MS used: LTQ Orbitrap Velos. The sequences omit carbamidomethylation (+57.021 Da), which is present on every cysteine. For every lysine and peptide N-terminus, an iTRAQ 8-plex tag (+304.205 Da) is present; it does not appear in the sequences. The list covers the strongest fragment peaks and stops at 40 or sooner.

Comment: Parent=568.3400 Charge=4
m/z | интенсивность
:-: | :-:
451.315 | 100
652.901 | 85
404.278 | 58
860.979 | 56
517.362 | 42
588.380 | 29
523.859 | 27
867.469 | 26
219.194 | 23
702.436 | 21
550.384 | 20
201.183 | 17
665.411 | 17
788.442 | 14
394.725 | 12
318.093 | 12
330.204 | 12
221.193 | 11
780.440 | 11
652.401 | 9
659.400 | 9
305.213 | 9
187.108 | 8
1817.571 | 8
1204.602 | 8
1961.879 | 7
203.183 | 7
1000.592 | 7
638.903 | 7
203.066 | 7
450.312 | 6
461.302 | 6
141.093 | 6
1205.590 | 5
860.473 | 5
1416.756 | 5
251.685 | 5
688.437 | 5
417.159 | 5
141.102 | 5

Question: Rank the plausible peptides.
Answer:
* VLPKEEVSDDVK (0.99)

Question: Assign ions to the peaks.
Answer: 187.108 [int(VS)], 203.066 [int(SD)], 305.213 [whole tag], 318.093 [int(SDD)], 404.278 [b(1)], 417.159 [int(VSDD)], 451.315 [y(1)], 517.362 [b(2)], 523.859 [b(4)^2+], 550.384 [y(2)], 588.380 [b(5)^2+], 652.901 [b(6)^2+], 659.400 [int(PKE)], 665.411 [y(3)], 702.436 [b(7)^2+], 780.440 [y(4)], 788.442 [int(PKEE)], 860.979 [b(10)^2+], 867.469 [y(5)]

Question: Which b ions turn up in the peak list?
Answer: b1, b2, b4, b5, b6, b7 and b10.

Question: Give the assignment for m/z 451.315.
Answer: m/z 451.315: y(1), the last residue (K), charge 1+.